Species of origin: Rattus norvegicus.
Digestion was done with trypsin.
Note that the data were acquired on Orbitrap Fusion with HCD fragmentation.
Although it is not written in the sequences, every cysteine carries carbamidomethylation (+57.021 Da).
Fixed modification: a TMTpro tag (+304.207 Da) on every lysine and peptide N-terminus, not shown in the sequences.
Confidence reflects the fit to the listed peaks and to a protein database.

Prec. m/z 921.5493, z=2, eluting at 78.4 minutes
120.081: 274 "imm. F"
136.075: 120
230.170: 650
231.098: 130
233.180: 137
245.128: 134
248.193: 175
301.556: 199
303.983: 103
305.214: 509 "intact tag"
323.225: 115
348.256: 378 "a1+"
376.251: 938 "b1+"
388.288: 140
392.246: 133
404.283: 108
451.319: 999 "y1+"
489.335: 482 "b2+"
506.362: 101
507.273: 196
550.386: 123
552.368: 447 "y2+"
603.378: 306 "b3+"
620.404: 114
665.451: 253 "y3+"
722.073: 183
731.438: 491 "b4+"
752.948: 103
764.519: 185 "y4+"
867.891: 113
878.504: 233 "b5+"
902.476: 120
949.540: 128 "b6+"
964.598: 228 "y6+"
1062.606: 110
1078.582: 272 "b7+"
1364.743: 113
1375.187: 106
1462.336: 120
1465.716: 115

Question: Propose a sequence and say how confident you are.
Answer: AINQFAEVLTK
Certainty: very high, 99%
Could also be: none